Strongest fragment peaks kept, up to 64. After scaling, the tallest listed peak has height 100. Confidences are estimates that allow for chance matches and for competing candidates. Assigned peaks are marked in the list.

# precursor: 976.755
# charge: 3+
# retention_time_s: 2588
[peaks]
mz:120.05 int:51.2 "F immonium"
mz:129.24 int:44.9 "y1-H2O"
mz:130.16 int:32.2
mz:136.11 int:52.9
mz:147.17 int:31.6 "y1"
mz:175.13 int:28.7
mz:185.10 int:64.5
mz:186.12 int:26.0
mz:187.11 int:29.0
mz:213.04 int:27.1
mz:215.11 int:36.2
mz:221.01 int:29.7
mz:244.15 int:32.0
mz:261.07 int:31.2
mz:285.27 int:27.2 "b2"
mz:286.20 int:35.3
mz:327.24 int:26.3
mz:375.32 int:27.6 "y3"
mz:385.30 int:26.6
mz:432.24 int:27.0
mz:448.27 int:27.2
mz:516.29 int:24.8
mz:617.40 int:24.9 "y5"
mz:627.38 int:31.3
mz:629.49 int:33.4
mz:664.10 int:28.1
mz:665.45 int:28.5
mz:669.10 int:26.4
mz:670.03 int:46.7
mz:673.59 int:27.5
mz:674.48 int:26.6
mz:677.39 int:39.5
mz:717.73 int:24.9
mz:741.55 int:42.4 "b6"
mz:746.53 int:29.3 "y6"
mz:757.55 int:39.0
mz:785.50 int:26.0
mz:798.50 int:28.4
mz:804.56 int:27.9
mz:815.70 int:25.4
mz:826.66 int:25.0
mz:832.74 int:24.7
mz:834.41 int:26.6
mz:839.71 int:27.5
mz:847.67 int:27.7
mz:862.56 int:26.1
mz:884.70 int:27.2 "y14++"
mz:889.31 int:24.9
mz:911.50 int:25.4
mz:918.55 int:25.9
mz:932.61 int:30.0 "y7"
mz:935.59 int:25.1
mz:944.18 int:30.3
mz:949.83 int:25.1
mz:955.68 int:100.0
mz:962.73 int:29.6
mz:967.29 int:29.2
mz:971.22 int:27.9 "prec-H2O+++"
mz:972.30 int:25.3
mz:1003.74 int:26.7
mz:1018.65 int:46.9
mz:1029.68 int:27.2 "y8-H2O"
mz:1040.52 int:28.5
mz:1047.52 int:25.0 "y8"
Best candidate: HM(+15.99)DDIISGEFSNEMMKDWENQDLK
Confidence: probable
Molecular formula: C123H186N32O45S3; Share of listed intensity explained: 20%; Bonds covered: 9 of 23; From protein: Ketol-acid reductoisomerase (NADP(+)) (ilvC, P57655); Observed mass: 2927.243 Da; Order taken from the database: H1-M2, D3-I6, S7-F10, S11-K16, N20-Q21, D22-L23

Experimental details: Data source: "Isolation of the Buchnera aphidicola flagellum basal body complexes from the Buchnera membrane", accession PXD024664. The sample comes from Buchnera aphidicola str. APS (Acyrthosiphon pisum). Buchnera cells isolated from pea aphids, lysed (lysozyme, EDTA, Triton, DNase), pH 10, 5000g spins, 30,000g pellet in TET buffer; SDS-PAGE bands excised; C18 nanoLC-MS/MS on Orbitrap Fusion, HCD; SEQUEST/Proteome Discoverer. Sample details: strain: APS (symbiont of Acyrthosiphon pisum); material: Buchnera cells isolated from pea aphids; host: Acyrthosiphon pisum line LSR1, 4th instar. The protein sample was treated with trypsin for digestion. Measurements were performed with Orbitrap Fusion as the instrument. Expect fragment mass errors of up to 0.5 m/z.